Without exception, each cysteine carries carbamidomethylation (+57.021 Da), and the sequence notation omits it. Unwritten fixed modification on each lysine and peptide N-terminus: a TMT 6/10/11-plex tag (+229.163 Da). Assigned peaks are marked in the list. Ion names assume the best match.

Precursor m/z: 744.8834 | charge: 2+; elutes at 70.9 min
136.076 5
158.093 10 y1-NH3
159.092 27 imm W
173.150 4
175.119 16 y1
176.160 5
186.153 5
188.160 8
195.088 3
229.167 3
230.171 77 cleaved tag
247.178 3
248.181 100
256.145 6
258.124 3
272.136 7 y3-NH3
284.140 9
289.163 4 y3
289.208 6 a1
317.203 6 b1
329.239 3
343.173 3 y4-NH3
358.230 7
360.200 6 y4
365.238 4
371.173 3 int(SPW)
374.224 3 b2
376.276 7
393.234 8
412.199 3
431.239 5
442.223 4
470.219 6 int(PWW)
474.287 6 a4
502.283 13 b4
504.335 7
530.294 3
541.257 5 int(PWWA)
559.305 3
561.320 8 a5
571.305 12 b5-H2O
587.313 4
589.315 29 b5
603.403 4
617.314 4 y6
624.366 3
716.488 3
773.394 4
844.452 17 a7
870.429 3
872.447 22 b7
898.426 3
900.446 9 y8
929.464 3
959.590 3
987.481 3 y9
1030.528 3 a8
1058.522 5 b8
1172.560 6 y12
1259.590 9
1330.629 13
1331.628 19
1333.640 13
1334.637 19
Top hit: SGGASPWWAAGGR
P(correct): 0.99
Competing matches: nothing close
Elemental formula: C64[13C]4H98N19[15N]O18
Monoisotopic mass: 1487.7473 Da
Share of listed intensity explained: 51%
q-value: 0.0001
Protein: NAD(+) hydrolase SARM1 (Sarm1, Q6PDS3)
Location: 36-48
Protein's organism: Mus musculus
Further peaks fit a co-eluting peptide: YHGWLVQK, 2+, precursor 744.94. Ions: y1 376.276 | y2 504.335 | b2 530.294 | b3 587.313 | y3 603.403 | y4 716.488 | b4 773.394 | y6 959.590

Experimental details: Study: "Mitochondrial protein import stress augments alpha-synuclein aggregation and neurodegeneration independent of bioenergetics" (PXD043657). organism=Mus musculus. Conditions of this sample: material: spinal cord, Triton X-100 insoluble fraction; extract: 0.5% Triton X-100 insoluble fraction. Enzyme used for proteolysis: trypsin. The mass spectrometer used for acquisition was Orbitrap Fusion Lumos.